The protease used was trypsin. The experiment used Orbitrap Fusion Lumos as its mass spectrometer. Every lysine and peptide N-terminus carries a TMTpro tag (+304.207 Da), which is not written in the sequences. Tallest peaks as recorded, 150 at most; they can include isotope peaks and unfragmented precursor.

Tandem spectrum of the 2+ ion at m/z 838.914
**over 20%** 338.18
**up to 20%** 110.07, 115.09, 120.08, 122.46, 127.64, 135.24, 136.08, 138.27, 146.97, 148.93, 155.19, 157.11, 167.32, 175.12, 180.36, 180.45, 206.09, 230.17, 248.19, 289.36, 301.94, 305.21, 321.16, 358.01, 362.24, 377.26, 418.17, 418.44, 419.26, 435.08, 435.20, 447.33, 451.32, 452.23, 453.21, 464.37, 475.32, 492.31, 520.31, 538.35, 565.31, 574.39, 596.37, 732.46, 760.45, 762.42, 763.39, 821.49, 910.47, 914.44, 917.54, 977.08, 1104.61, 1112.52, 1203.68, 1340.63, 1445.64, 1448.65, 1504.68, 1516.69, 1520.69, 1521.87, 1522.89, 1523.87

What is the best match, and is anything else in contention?
NTQDFSDINYR
Probability correct: 0.99
Lower-ranked matches: -

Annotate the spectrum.
F immonium 120.08 | Y immonium 136.08 | y1-H2O 157.11 | y1 175.12 | intact tag 305.21 | y2-NH3 321.16 | y2 338.18 | b1 419.26 | y3-NH3 435.20 | y3 452.23 | a2 492.31 | b2 520.31 | y4 565.31 | b4 763.39 | b5 910.47 | y7 914.44 | b7 1112.52